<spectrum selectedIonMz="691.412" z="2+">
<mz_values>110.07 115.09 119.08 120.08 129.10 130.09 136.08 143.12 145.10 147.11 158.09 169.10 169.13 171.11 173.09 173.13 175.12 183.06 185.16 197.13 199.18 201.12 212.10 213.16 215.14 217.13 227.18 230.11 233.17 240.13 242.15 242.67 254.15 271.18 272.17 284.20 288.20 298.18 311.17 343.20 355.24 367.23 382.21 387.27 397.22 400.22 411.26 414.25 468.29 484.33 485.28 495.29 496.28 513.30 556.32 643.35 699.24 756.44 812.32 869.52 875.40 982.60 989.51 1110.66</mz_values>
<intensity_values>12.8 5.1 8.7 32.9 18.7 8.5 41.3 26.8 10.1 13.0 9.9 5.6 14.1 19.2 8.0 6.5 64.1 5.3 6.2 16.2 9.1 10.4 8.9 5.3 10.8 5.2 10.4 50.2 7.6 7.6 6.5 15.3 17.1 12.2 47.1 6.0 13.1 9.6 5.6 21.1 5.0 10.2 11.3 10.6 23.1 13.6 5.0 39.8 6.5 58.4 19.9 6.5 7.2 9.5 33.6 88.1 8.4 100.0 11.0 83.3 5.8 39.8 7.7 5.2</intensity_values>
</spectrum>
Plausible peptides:
1. GITQLLLSAAPAAR, 99%
PTMs: none; Molecular formula: C61H108N18O18; Intensity explained: 65%; Backbone bonds with an ion: 10 of 13; Source protein: Huntingtin (LOC118270753, A0A9R0DVC5); Location: 2518-2531; Organism: Spodoptera frugiperda; Residues the ladder does not order: G1-I2, P11-A13
Ion assignments:
175.12 → y1
414.25 → y4
485.28 → y5
556.32 → y6
643.35 → y7
756.44 → y8
869.52 → y9
982.60 → y10
1110.66 → y11
171.11 → b2
400.22 → b4
513.30 → b5
158.09 → y1-17
397.22 → y4-17
254.15 → b3-18
382.21 → b4-18
495.29 → b5-18
496.28 → b5-17
143.12 → a2
169.10 → int AP
173.13 → int LS-28
197.13 → int IT-18
199.18 → int LL-28
201.12 → int LS
212.10 → int TQ-18
215.14 → int IT
227.18 → int LL
230.11 → int TQ
240.13 → int AAP
242.15 → int QL
311.17 → int AAPA
343.20 → int ITQ
355.24 → int QLL

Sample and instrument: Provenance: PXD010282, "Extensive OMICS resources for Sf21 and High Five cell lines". Species listed for the study: Spodoptera frugiperda and Trichoplusia ni. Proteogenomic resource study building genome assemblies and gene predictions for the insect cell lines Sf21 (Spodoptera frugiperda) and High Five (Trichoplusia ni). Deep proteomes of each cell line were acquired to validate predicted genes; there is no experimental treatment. Experimental condition: strain: Sf21; material: cells; extract: tryptic peptides, high pH reversed-phase prefractionated; method: MaxQuant Andromeda peak list, HCD FTMS. Protein cleavage by trypsin. Processing: isotope clusters collapsed and converted to charge 1; other peaks left as measured.